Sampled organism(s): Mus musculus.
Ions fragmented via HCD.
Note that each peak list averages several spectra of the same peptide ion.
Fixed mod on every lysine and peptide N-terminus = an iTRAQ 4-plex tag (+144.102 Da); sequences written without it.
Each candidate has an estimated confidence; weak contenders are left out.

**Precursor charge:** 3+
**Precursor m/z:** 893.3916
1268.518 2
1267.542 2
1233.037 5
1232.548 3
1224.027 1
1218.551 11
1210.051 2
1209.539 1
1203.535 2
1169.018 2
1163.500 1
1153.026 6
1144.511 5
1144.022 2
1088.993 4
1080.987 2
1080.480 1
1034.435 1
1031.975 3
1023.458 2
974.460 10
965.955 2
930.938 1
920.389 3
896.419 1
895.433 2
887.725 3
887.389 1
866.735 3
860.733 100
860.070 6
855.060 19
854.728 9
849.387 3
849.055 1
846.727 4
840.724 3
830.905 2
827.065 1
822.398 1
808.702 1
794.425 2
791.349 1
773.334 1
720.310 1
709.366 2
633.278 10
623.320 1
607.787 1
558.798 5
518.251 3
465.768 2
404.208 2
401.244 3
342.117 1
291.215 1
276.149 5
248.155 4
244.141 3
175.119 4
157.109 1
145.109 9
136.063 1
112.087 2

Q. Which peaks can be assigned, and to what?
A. y1 = 175.119 | y2 = 342.117 | y8^2 = 607.787 | y16^2 = 1023.458 | b1 = 276.149 | b2 = 404.208 | b3 = 518.251 | b4 = 633.278 | b5 = 720.310 | b6 = 791.349 | b7 = 920.389 | b8 = 1034.435 | b18^2 = 1169.018 | y1-H2O = 157.109 | y2-H3PO4 = 244.141 | y5-H3PO4^2 = 401.244 | y6-H3PO4^2 = 465.768 | y8-H3PO4^2 = 558.798 | y9-H3PO4^2 = 623.320 | y11-H3PO4^2 = 709.366 | y13-H3PO4^2 = 830.905 | y14-H3PO4^2 = 895.433 | y15-H3PO4^2 = 930.938 | y16-H3PO4^2 = 974.460 | y17-H3PO4^2 = 1031.975 | y18-H3PO4^2 = 1088.993 | y19-H3PO4^2 = 1153.026 | b6-H2O = 773.334 | b19-H3PO4^2 = 1203.535 | a1 = 248.155 | p-H3PO4^3 = 860.733 | p-H2O^3 = 887.389 | p-NH3^3 = 887.725 | imm(R-NH3) = 112.087 | intact tag = 145.109

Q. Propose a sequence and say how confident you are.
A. MQNDSAENETAEGEEKRES(ph)R [confident]

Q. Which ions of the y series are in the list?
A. y1, y2, y8 and y16.

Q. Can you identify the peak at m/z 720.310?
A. The ion b5 accounts for m/z 720.310: the first 5 residues (MQNDS), charge 1+.

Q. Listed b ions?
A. b1, b2, b3, b4, b5, b6, b7, b8 and b18.